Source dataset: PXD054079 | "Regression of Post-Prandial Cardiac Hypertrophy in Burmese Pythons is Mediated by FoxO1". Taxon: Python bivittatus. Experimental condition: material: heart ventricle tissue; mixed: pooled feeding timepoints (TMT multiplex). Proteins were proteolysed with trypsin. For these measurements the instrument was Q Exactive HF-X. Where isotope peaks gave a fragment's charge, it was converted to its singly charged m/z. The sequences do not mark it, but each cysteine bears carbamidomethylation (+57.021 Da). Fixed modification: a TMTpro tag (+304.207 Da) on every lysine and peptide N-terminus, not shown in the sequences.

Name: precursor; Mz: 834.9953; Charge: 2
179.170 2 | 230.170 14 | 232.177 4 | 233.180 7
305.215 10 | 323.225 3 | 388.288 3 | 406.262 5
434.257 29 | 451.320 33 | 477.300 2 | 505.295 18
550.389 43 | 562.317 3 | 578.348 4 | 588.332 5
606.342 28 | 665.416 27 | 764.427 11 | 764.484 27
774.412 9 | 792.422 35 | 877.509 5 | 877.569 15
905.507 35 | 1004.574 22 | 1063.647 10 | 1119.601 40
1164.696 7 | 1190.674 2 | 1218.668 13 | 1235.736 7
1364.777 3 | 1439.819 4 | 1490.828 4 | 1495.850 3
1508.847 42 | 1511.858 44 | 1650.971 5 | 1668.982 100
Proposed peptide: EATWIVDVK
Reliability: very high
Alternatives: n/a
Chemical formula: C65[13C]14H127N13[15N]4O21; Explained intensity: 79%; Backbone bonds with an ion: 8 of 8; Species: Python bivittatus; Residues whose order the peaks leave open: none
Explained peaks: 305.215 -> intact tag, 406.262 -> a(1), 434.257 -> b(1), 451.320 -> y(1), 477.300 -> a(2), 505.295 -> b(2), 550.389 -> y(2), 578.348 -> a(3), 588.332 -> b(3)-H2O, 606.342 -> b(3), 665.416 -> y(3), 764.427 -> a(4), 764.484 -> y(4), 774.412 -> b(4)-H2O, 792.422 -> b(4), 877.509 -> a(5), 877.569 -> y(5), 905.507 -> b(5), 1004.574 -> b(6), 1063.647 -> y(6), 1119.601 -> b(7), 1164.696 -> y(7), 1190.674 -> a(8), 1218.668 -> b(8), 1235.736 -> y(8), 1668.982 -> prec